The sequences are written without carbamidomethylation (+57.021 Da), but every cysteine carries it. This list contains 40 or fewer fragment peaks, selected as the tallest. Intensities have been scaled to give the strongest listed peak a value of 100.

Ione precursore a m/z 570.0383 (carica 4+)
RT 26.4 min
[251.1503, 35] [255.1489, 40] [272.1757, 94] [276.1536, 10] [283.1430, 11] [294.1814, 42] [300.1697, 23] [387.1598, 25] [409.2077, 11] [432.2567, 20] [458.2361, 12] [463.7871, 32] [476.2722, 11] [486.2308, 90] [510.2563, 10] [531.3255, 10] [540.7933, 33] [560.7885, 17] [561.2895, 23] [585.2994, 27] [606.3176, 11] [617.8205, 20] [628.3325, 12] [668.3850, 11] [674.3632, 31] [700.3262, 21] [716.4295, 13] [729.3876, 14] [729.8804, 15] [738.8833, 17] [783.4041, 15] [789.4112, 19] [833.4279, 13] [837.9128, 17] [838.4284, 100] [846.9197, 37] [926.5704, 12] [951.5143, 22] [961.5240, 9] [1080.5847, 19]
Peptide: DRDVVDTELCLKDLETVEK (0.99)
Chemical formula: C95H161N25O37S | Theoretical neutral mass: 2276.1206 Da | Error: +1.5 ppm | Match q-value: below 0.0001 | Protein: Ribosome-binding ATPase YchF (ychF, A0A7Y4IQV7) | Organism: Myxococcus xanthus | Neutral mass: 2276.124 Da
Interpreted peaks:
m/z 486.2308: b(4)
m/z 846.9197: y(14)++
m/z 674.3632: y(11)++
m/z 585.2994: b(5)
m/z 387.1598: b(3)
m/z 700.3262: b(6)
m/z 617.8205: y(10)++
m/z 789.4112: y(13)++
m/z 837.9128: y(14)-H2O++
m/z 738.8833: y(12)++
m/z 729.8804: y(12)-H2O++
m/z 833.4279: y(7)
m/z 458.2361: a(4)
m/z 476.2722: y(4)
m/z 276.1536: y(2)
m/z 961.5240: y(8)
Probable second peptide in the scan: HLVFMPTVDHVGISR, charge 3, m/z 569.97; its peaks: b(2) 251.1503, y(4) 432.2567, y(5) 531.3255, b(5) 628.3325, y(6) 668.3850, y(10) 1080.5847

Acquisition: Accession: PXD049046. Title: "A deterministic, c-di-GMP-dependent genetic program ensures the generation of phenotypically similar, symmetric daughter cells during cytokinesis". The sample was prepared from Myxococcus xanthus. Experimental condition: material: cells; treatment: biotin 100 µM and cephalexin 35 µg/ml; time: 4 h; medium: 1% CTT liquid medium; extract: streptavidin enrichment of biotinylated proteins, on-bead tryptic digest. Digestion: trypsin. Spectra from Orbitrap Exploris 480, fragmentation method HCD.